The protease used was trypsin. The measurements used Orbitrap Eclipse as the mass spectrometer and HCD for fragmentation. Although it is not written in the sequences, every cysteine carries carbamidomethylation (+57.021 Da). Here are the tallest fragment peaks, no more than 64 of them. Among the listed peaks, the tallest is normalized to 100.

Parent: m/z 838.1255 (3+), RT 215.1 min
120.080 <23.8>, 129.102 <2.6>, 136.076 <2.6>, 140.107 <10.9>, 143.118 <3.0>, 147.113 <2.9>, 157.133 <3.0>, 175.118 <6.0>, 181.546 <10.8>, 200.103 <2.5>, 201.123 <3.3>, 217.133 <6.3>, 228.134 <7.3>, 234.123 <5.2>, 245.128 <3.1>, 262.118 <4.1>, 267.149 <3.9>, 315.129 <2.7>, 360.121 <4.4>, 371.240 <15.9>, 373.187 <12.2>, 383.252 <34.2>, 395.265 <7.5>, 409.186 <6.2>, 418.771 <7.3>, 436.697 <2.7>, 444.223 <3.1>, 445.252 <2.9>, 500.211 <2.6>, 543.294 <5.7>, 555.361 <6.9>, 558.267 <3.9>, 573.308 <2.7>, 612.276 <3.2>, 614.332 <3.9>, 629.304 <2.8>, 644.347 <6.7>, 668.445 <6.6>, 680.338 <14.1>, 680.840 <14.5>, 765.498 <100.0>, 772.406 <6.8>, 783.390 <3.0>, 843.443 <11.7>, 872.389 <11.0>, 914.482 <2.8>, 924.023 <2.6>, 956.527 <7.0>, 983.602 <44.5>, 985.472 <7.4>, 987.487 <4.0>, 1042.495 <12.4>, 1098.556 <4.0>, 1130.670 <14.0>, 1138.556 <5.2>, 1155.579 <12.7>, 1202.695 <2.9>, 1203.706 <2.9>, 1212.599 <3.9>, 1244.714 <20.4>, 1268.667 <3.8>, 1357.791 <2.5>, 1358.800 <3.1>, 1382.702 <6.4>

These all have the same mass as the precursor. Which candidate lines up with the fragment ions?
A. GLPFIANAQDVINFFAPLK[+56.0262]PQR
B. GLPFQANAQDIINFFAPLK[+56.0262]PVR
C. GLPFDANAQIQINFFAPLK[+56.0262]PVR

The answer is B.

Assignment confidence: 90%
Matched peaks: imm(F) (120.080); a2 (143.118); y1 (175.118); int(QA) (200.103); int(PF-28) (217.133); int(IN) (228.134); int(NF-28) (234.123); int(PF) (245.128); int(NF) (262.118); int(AQD) (315.129); y3 (371.240); int(PFQ) (373.187); y6^2 (383.252); int(PLK[+56.0262]) (395.265); int(NFF) (409.186); y7^2 (418.771); int(PFQA) (444.223); b5 (543.294); y4 (555.361); int(PFQAN) (558.267); b6 (614.332); int(PFQANA) (629.304); y5 (668.445); y6 (765.498); y8 (983.602); b10 (1042.495); y9 (1130.670); b11-17 (1138.556); b11 (1155.579); y10 (1244.714); b12 (1268.667); y11 (1357.791); y11 13C (1358.800); b13 (1382.702)